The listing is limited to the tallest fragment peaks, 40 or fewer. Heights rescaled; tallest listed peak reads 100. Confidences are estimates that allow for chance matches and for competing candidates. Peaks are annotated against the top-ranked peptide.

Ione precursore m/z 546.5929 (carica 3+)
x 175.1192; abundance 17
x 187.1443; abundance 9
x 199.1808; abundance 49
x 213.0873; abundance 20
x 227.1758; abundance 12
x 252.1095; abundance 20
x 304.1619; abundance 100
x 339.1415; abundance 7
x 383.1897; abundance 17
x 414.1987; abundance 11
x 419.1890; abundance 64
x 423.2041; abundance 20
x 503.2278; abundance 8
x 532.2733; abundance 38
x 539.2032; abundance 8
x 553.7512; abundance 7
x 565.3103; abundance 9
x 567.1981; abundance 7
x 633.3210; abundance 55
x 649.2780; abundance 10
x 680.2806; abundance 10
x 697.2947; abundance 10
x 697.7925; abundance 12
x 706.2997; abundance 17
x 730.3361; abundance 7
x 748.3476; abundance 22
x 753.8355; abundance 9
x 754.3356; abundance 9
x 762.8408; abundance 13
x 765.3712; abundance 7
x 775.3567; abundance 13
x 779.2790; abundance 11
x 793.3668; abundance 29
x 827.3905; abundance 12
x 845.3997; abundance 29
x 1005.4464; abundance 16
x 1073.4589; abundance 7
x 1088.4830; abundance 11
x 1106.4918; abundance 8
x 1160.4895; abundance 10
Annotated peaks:
* 175.1192 = y1
* 304.1619 = y2
* 419.1890 = y3
* 532.2733 = y4
* 633.3210 = y5
* 748.3476 = y6
* 845.3997 = y7
* 423.2041 = y7^2
* 1073.4589 = y8
* 1160.4895 = y9
* 649.2780 = y10^2
* 706.2997 = y11^2
* 762.8408 = y12^2
* 227.1758 = b2
* 565.3103 = b5
* 793.3668 = b6
* 1005.4464 = b8
* 503.2278 = b8^2
* 1106.4918 = b9
* 553.7512 = b9^2
* 730.3361 = y6-18
* 827.3905 = y7-18
* 414.1987 = y7-18^2
* 697.2947 = y11-18^2
* 697.7925 = y11-17^2
* 753.8355 = y12-18^2
* 754.3356 = y12-17^2
* 775.3567 = b6-18
* 1088.4830 = b9-18
* 199.1808 = a2
* 765.3712 = a6
* 213.0873 = internal PD
* 252.1095 = internal NH
* 339.1415 = internal NHS
* 567.1981 = internal NHSC[Nethylmaleimide]
Likeliest peptide: IINHSC[Nethylmaleimide]PDTIDER
Chance of being right: 99%
Modified residues: N-ethylmaleimide on C6; Elemental formula: C68H108N20O25S; Calculated monoisotopic mass: 1636.7515 Da; Mass error: +3.3 ppm; Matched intensity: 93%; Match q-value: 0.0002; Precursor neutral mass: 1636.757 Da

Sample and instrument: The specimen is from Drosophila melanogaster. Sample details: strain: S2R+; material: cells; silac mix: Hakai knockdown (heavy) vs lacZ control knockdown (light), forward. The sample was digested using trypsin. Spectra were recorded on Q Exactive Plus using HCD fragmentation.